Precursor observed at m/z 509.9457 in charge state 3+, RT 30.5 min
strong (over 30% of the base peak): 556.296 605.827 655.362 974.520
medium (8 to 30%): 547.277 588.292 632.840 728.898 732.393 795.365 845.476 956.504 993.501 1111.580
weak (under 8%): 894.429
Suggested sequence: AFVVHELK(cam)DDLGK
Conf.: 75%
Peaks accounted for: y9++ at 556.296, y11++ at 655.362, y10++ at 605.827, y8+ at 974.520, y7+ at 845.476, y12++ at 728.898, y9+ at 1111.580, y5+ at 547.277, y6+ at 732.393, y8-H2O+ at 956.504

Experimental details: This sample is of Arabidopsis thaliana origin. The study asks how loss of ABC1 atypical kinases changes the protein composition of chloroplast plastoglobules and thylakoids in Arabidopsis. Wild type and null mutants abc1k1, abc1k3 and abc1k6 were grown on soil, and plastoglobule and thylakoid proteins were separated on two gels (biological replicates). Each lane was cut into gel slices and analysed by label-free LC-MS/MS. Sample conditions: strain: Col-0; time: 2.5 weeks growth; medium: soil, 16 hour photoperiod. Digestion protease: trypsin. Recorded on Q Exactive.